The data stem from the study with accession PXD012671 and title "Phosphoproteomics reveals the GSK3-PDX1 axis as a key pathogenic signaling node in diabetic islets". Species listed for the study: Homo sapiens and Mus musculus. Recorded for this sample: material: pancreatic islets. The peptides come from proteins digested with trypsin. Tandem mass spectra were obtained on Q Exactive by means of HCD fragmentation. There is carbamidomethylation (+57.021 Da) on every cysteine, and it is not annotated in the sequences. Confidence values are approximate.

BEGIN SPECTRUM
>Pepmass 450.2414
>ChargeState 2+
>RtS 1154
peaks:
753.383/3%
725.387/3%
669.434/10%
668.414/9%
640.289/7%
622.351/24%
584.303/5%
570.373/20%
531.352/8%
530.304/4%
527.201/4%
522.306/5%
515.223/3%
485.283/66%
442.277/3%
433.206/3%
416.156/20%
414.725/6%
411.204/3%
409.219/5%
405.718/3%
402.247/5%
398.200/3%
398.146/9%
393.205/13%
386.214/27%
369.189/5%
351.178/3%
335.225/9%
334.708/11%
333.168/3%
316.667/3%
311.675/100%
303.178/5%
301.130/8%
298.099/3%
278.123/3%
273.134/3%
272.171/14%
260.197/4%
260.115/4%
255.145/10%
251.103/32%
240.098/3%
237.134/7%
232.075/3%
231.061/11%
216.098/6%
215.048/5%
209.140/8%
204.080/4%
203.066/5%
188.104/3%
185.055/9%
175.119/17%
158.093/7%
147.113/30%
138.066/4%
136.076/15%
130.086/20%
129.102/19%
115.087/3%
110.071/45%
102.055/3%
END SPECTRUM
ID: ACHGTLIK
How sure: secure, 99%
Close rivals: none found
PTMs: only the fixed ones | Matched intensity: 25% | Backbone bonds with an ion: 6 of 7 | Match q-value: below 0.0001 | Observed mass: 898.468 Da | Residues whose order the peaks leave open: G4-T5
Peak assignments: 110.071: Imm-H, 147.113: y1, 130.086: y1-17, 129.102: y1-18, 334.708: y6^2, 668.414: y6, 531.352: y5, 640.289: b6, 414.725: y7^2, 409.219: internal HGTL, 527.201: b5, 204.080: a2, 260.197: y2, 753.383: b7, 232.075: b2, 405.718: y7-18^2